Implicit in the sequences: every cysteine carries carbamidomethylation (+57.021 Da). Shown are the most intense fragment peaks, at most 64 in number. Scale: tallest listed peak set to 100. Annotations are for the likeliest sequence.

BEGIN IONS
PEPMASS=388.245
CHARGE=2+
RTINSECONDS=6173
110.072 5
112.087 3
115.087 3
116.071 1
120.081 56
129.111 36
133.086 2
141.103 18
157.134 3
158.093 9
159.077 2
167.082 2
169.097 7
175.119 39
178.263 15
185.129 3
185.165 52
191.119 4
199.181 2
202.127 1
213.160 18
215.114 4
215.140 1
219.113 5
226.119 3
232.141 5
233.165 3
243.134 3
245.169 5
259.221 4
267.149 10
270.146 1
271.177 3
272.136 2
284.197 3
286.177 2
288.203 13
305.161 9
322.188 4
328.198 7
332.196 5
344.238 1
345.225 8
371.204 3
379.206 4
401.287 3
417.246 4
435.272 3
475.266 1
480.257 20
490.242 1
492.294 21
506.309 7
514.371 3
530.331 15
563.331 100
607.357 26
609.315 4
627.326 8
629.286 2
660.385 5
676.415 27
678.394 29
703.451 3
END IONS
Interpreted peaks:
  175.12 y1
  232.14 y2
  345.23 y3
  492.29 y4
  563.33 y5
  676.42 y6
  213.16 b2
  284.20 b3
  158.09 y1-17
  215.11 y2-17
  328.20 y3-17
  475.27 y4-17
  185.17 a2
  157.13 internal LA-28
  185.13 internal LA
  191.12 internal AF-28
  219.11 internal AF
  332.20 internal LAF
  112.09 imm(R-17)
  120.08 imm(F)
Match: VLAFLGR (almost certain, 99%)
Mods: none; Elemental formula: C37H62N10O8; Theoretical neutral mass: 774.4752 Da; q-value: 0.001; Organism: Rhizobium etli; Precursor neutral mass: 774.475 Da; Order not shown by the fragments: none

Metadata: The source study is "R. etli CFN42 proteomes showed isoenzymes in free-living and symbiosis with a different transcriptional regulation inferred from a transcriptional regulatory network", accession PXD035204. This sample is of Rhizobium etli CFN 42 origin. Conditions of this sample: strain: CFN42; material: free-living cells; setting: free-living culture; time: 6 h growth; medium: minimal medium with ammonium chloride and succinate. Digested with trypsin. Acquisition: HCD on LTQ.